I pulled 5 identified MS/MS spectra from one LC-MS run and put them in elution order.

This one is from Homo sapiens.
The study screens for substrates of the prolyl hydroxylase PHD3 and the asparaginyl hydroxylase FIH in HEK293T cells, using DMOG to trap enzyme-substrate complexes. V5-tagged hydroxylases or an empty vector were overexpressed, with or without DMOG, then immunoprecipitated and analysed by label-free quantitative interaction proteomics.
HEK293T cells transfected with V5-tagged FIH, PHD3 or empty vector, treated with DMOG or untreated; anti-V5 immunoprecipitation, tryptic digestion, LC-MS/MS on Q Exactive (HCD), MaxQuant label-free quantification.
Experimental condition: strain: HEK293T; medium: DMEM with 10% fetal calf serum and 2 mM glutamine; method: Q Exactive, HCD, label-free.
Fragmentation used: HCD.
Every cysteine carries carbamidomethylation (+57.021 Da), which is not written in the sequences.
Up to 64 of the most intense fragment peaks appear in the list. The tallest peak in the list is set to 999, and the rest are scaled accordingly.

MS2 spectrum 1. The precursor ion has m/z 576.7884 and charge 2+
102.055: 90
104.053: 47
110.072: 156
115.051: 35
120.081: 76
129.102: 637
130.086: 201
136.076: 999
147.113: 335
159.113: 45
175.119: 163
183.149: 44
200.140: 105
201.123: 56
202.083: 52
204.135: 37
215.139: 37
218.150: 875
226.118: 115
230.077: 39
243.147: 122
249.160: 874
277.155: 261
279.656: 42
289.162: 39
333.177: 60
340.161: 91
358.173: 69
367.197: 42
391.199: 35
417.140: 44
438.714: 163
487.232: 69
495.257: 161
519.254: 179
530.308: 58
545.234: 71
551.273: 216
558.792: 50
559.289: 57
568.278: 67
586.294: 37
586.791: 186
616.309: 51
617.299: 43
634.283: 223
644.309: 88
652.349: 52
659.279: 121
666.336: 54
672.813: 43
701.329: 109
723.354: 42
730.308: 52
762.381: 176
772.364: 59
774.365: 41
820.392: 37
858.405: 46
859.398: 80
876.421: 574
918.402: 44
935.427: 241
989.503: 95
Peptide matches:
#1 YLNKN(+0.98)WDAK (0.99)
Modifications: deamidation on N5
Neutral mass: 1151.562 Da
Residues whose order the peaks leave open: none
Annotation:
m/z 147.113: y1 +K
m/z 218.150: y2 +A
m/z 333.177: y3 +D
m/z 519.254: y4 +W
m/z 634.283: y5 +N(+0.98)
m/z 762.381: y6 +K
m/z 876.421: y7 +N
m/z 438.714: y7^2
m/z 989.503: y8 +L
m/z 495.257: y8^2
m/z 277.155: b2 +YL
m/z 391.199: b3 +N
m/z 820.392: b6 +KN(+0.98)W
m/z 935.427: b7 +D
m/z 129.102: y1-18
m/z 130.086: y1-17
m/z 200.140: y2-18
m/z 201.123: y2-17
m/z 858.405: y7-18
m/z 859.398: y7-17
m/z 616.309: b5-18
m/z 617.299: b5-17
m/z 918.402: b7-17
m/z 249.160: a2
m/z 568.278: prec-17^2
m/z 243.147: int(NK)
m/z 358.173: int(NKN(+0.98))
m/z 417.140: int(N(+0.98)WD)
m/z 545.234: int(KN(+0.98)WD)
m/z 136.076: Y immonium

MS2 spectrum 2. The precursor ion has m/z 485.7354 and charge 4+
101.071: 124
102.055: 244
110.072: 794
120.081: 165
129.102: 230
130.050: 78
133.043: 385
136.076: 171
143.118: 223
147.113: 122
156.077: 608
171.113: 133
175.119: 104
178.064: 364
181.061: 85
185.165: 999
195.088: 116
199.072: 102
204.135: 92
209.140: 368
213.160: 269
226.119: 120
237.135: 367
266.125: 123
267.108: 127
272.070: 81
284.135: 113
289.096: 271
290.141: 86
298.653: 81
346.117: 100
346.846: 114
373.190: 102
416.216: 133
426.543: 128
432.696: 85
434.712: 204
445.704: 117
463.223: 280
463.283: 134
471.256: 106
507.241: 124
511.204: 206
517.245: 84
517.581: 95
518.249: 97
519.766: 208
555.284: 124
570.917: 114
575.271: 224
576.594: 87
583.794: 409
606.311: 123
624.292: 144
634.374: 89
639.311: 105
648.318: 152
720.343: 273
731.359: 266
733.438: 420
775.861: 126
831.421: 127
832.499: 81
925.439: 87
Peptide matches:
#1 LVCQGSEGALGHGVGPHQH (0.99)
Modifications: only the fixed ones
Neutral mass: 1938.912 Da
Residues whose order the peaks leave open: L1-V2, G5-S6, G13-V14, P16-H17
Annotation:
m/z 156.077: y1 +H
m/z 284.135: y2 +Q
m/z 518.249: y4 +PH
m/z 575.271: y5 +G
m/z 731.359: y7 +GV
m/z 434.712: y8^2 +H
m/z 290.141: y8^3
m/z 925.439: y9 +G
m/z 463.223: y9^2
m/z 519.766: y10^2 +L
m/z 346.846: y10^3
m/z 555.284: y11^2 +A
m/z 583.794: y12^2 +G
m/z 648.318: y13^2 +E
m/z 720.343: y15^2 +GS
m/z 576.594: y17^3 +CQ
m/z 432.696: y17^4
m/z 213.160: b2 +LV
m/z 373.190: b3 +C
m/z 266.125: y2-18
m/z 267.108: y2-17
m/z 639.311: y13-18^2
m/z 775.861: y16-17^2
m/z 185.165: a2
m/z 143.118: int(LG-28)
m/z 171.113: int(LG)
m/z 195.088: int(GH)
m/z 289.096: int(CQ)
m/z 346.117: int(CQG)
m/z 101.071: Q immonium
m/z 102.055: E immonium
m/z 110.072: H immonium
m/z 133.043: C(cam) immonium

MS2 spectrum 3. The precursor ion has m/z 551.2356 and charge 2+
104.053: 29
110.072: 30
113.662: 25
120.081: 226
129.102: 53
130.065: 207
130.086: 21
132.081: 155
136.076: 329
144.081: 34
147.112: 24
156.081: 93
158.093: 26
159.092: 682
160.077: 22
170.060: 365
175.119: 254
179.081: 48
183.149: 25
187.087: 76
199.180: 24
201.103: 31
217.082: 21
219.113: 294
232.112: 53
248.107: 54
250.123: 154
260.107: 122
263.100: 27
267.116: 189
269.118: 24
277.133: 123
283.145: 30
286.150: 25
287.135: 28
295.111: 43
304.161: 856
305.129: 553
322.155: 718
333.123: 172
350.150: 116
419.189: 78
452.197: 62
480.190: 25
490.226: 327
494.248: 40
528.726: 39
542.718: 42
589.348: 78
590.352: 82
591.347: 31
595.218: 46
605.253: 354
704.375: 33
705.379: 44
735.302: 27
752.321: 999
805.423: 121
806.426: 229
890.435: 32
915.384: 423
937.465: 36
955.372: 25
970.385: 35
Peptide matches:
#1 WYFDADER (0.99)
Modifications: none
Neutral mass: 1100.457 Da
Residues whose order the peaks leave open: none
Annotation:
m/z 175.119: y1 +R
m/z 304.161: y2 +E
m/z 419.189: y3 +D
m/z 490.226: y4 +A
m/z 605.253: y5 +D
m/z 752.321: y6 +F
m/z 915.384: y7 +Y
m/z 350.150: b2 +WY
m/z 158.093: y1-17
m/z 286.150: y2-18
m/z 287.135: y2-17
m/z 735.302: y6-17
m/z 322.155: a2
m/z 542.718: prec-17^2
m/z 263.100: int(FD)
m/z 120.081: F immonium
m/z 136.076: Y immonium
m/z 159.092: W immonium

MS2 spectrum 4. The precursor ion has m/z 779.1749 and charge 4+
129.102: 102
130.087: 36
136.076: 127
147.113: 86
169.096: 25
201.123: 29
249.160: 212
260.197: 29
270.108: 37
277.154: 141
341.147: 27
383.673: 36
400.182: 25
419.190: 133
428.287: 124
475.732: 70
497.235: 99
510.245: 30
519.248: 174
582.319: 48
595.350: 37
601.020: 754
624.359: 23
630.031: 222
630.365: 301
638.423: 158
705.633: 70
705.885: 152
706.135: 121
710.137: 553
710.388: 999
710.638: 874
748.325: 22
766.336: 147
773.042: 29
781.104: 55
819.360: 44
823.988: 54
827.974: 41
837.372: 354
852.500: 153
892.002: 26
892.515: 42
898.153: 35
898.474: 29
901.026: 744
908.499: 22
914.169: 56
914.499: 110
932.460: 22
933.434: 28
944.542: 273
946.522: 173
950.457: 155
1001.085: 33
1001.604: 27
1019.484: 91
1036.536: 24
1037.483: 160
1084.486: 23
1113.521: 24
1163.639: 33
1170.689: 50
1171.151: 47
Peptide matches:
#1 LYPPSNTPGDALSPGGGLRPNGQTKPLPALK (0.90)
Modifications: none
Neutral mass: 3112.670 Da
Residues whose order the peaks leave open: L1-Y2, P4-T7, P8-A11, G16-K25, P26-L27, P28-A29
Annotation:
m/z 147.113: y1 +K
m/z 260.197: y2 +L
m/z 428.287: y4 +PA
m/z 638.423: y6 +PL
m/z 823.988: y16^2
m/z 852.500: y17^2 +G
m/z 901.026: y18^2 +P
m/z 601.020: y18^3
m/z 944.542: y19^2 +S
m/z 630.031: y19^3
m/z 1001.085: y20^2 +L
m/z 1171.151: y24^2
m/z 781.104: y24^3
m/z 914.169: y28^3
m/z 946.522: y29^3 +P
m/z 710.137: y29^4
m/z 277.154: b2 +LY
m/z 1113.521: b11
m/z 129.102: y1-18
m/z 130.087: y1-17
m/z 892.515: y18-17^2
m/z 249.160: a2
m/z 270.108: int(PGD)
m/z 341.147: int(PGDA)
m/z 400.182: int(PSNT)
m/z 497.235: int(PPSNT)
m/z 136.076: Y immonium
m/z 630.365: y19^3 iso1
m/z 710.388: y29^4 iso1
m/z 710.638: y29^4 iso2
m/z 914.499: y28^3 iso1

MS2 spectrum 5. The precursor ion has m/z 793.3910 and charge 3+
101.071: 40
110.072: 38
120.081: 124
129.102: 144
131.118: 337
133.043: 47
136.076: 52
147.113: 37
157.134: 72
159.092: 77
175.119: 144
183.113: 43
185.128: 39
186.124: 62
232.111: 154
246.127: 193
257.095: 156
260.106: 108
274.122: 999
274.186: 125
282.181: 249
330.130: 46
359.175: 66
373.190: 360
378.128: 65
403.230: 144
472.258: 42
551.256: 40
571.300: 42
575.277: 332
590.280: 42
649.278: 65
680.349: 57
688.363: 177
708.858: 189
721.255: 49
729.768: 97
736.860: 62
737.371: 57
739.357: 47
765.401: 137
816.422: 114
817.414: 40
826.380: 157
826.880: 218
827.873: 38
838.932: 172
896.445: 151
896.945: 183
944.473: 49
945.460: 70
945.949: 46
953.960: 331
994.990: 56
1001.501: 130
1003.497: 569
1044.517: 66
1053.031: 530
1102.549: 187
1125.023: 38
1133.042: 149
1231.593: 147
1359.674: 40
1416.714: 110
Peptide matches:
#1 ICVVDDFLGKETGQQIGDEVR (0.99)
Modifications: only the fixed ones
Neutral mass: 2377.151 Da
Residues whose order the peaks leave open: G17-D18
Annotation:
m/z 175.119: y1 +R
m/z 274.186: y2 +V
m/z 403.230: y3 +E
m/z 575.277: y5 +GD
m/z 688.363: y6 +I
m/z 816.422: y7 +Q
m/z 944.473: y8 +Q
m/z 1001.501: y9 +G
m/z 1102.549: y10 +T
m/z 1231.593: y11 +E
m/z 1359.674: y12 +K
m/z 680.349: y12^2
m/z 1416.714: y13 +G
m/z 708.858: y13^2
m/z 765.401: y14^2 +L
m/z 838.932: y15^2 +F
m/z 896.445: y16^2 +D
m/z 953.960: y17^2 +D
m/z 1003.497: y18^2 +V
m/z 1053.031: y19^2 +V
m/z 1133.042: y20^2 +C
m/z 274.122: b2 +IC
m/z 373.190: b3 +V
m/z 472.258: b4 +V
m/z 994.990: y18-17^2
m/z 1044.517: y19-17^2
m/z 246.127: a2
m/z 186.124: int(GK)
m/z 232.111: int(CV-28)
m/z 260.106: int(CV)
m/z 330.130: int(VDD)
m/z 359.175: int(CVV)
m/z 378.128: int(DDF)
m/z 101.071: Q immonium
m/z 120.081: F immonium
m/z 133.043: C(cam) immonium
m/z 896.945: y16^2 iso1